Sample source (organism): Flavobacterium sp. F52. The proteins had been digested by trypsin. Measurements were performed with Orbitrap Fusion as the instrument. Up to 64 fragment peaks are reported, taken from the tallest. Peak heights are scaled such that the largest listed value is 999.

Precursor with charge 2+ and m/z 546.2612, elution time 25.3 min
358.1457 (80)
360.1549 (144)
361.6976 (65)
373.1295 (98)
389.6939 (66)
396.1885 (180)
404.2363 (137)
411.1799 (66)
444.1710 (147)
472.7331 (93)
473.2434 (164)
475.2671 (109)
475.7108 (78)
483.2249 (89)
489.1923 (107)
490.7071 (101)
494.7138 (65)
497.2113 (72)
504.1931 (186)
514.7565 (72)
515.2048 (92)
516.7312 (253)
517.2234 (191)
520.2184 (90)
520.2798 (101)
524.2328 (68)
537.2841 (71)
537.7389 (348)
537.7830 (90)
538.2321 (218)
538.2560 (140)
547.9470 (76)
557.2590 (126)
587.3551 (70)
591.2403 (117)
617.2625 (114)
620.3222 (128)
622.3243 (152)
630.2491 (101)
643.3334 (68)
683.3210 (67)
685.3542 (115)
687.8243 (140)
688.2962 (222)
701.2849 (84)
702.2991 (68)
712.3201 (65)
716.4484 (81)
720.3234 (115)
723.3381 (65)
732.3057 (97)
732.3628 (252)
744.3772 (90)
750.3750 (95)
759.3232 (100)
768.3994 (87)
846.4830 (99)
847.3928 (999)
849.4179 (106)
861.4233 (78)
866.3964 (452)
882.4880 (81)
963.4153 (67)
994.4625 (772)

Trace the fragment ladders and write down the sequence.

Precursor m/z 546.2612 at 2+ works out to 1090.508 Da neutral mass.

Stepping through the y ions from the C-terminus, beginning from water plus a proton (19.018):
y(n) 404.2363: +385.2185 = residues left unassigned
y(n) 475.2671: +71.0308 = A
y(n) 732.3628: +257.0957 = a gap that fits C(+57.02) + P, or E + Q (order open)
y(n) 847.3928: +115.0300 = D
y(n) 994.4625: +147.0697 = F
From the last y ion to the intact peptide (MH+): 97.05 = P

b ladder from the N-terminus, baseline proton = 1.007:
b(n) 360.1549: +359.1476 = residues left unassigned
b(n) 489.1923: +129.0374 = E
b(n) 617.2625: +128.0702 = Q
b(n) 688.2962: +71.0337 = A
Subtract the last b ion from the whole peptide (MH+, less water): 385.21 = residues left unassigned

These steps get as far as PFDEQA{385.2185}, leaving the gaps open.

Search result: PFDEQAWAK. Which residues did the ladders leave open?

Gap 385.2185 -> WAK (385.211)
Total: 1090.508 Da calculated, 1090.508 Da from the precursor.

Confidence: high
Fragment ions:
404.2363	y3
475.2671	y4
732.3628	y6
847.3928	y7
994.4625	y8
360.1549	b3
489.1923	b4
617.2625	b5
688.2962	b6
537.7389	precursor-NH3++
444.1710	int. DEQA